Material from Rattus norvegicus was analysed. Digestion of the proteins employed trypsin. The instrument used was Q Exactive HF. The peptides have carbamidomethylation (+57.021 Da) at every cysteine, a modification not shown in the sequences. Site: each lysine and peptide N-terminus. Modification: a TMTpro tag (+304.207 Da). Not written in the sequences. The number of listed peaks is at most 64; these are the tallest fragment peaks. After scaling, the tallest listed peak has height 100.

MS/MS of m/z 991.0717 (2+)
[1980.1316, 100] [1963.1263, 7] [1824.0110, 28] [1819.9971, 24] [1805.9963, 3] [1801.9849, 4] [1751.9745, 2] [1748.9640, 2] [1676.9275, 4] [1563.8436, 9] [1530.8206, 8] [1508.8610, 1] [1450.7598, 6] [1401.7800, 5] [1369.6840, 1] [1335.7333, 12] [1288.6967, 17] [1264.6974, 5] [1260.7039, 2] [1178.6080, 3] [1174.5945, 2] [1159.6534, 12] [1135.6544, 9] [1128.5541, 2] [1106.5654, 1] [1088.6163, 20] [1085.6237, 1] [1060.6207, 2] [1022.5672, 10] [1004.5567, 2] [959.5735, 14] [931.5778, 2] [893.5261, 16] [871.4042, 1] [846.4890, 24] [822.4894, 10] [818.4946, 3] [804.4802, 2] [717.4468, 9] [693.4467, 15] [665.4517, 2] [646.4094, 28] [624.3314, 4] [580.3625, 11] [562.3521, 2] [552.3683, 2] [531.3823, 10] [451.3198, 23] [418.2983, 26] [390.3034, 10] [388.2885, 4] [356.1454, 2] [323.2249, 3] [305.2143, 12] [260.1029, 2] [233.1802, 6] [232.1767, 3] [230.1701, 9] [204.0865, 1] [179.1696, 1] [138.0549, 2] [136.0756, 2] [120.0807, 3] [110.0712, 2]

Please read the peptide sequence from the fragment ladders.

Taking the precursor at m/z 991.0717 with its charge of 2+, we get a neutral mass of 1980.129 Da.

Beginning at water plus a proton (19.018), read the y ions from the C-terminus:
y1 451.3198: +432.3020 = K(+304.21)
y2 580.3625: +129.0427 = E
y3 693.4467: +113.0842 = L/I
y4 822.4894: +129.0427 = E
y5 893.5261: +71.0367 = A
y6 1022.5672: +129.0411 = E
y7 1135.6544: +113.0872 = L/I
y8 1264.6974: +129.0430 = E
y9 1335.7333: +71.0359 = A
y10 1450.7598: +115.0265 = D
y11 1563.8436: +113.0838 = L/I
How far from the last y ion to MH+? 417.29 = L/I with the terminal +304.21

Reading from the N-terminal end, the b series starts at a proton (1.007):
b1 418.2983: +417.2910 = L/I with the terminal +304.21
b2 531.3823: +113.0840 = L/I
b3 646.4094: +115.0271 = D
b4 717.4468: +71.0374 = A
b5 846.4890: +129.0422 = E
b6 959.5735: +113.0845 = L/I
b7 1088.6163: +129.0428 = E
b8 1159.6534: +71.0371 = A
b9 1288.6967: +129.0433 = E
b10 1401.7800: +113.0833 = L/I
b11 1530.8206: +129.0406 = E
Remaining mass between the last b ion and MH+ - H2O: 432.30 = K(+304.21)

For the matched peptide, ILDAELEAELEK, the calculated mass is 1980.128 Da. Note that the steps do not separate L from I.

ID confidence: 99%
Peaks accounted for:
305.21	cleaved tag
390.30	a1
418.30	b1
451.32	y1
531.38	b2
562.35	y2-18
580.36	y2
646.41	b3
693.45	y3
717.45	b4
804.48	y4-18
818.49	a5
822.49	y4
846.49	b5
893.53	y5
931.58	a6
959.57	b6
1004.56	y6-18
1022.57	y6
1060.62	a7
1088.62	b7
1135.65	y7
1159.65	b8
1260.70	a9
1264.70	y8
1288.70	b9
1335.73	y9
1401.78	b10
1450.76	y10
1530.82	b11
1563.84	y11